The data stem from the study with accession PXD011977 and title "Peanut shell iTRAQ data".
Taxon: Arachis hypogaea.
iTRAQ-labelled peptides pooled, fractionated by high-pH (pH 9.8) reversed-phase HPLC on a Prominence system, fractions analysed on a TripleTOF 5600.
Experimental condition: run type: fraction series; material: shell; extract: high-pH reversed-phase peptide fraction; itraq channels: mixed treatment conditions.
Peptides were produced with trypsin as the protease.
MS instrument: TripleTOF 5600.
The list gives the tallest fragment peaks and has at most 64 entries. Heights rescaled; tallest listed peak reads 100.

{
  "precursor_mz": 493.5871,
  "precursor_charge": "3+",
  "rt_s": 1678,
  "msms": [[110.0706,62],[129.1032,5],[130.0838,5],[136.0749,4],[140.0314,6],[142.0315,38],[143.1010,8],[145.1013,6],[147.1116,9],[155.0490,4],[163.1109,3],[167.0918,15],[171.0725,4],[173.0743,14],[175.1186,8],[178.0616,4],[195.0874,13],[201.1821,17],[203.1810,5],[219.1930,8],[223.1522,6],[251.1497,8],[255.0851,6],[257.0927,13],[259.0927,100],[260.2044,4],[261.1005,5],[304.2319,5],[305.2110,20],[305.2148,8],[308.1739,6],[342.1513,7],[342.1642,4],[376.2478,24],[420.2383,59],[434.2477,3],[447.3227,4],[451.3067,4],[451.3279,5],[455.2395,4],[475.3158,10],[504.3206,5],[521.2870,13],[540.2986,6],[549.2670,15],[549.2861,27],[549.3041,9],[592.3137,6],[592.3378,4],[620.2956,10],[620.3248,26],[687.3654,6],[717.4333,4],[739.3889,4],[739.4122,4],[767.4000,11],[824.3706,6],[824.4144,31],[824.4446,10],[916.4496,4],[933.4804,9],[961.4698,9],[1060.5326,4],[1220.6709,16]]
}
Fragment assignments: y1 at 175.1186, y4 at 540.2986, y5 at 687.3654, b1 at 376.2478, tag ion at 305.2110
Likeliest peptide: [+304.2054]-AQC[+57.0215]QFFFAR
Reliability: 90%
Elemental formula: C61[13C]7H99N18[15N]O16S | Monoisotopic mass: 1477.7443 Da | Cleavages seen: 4 of 8 | Measured neutral mass: 1477.739 Da | Order not fixed by the main ion series: Q2-Q4, F6-A8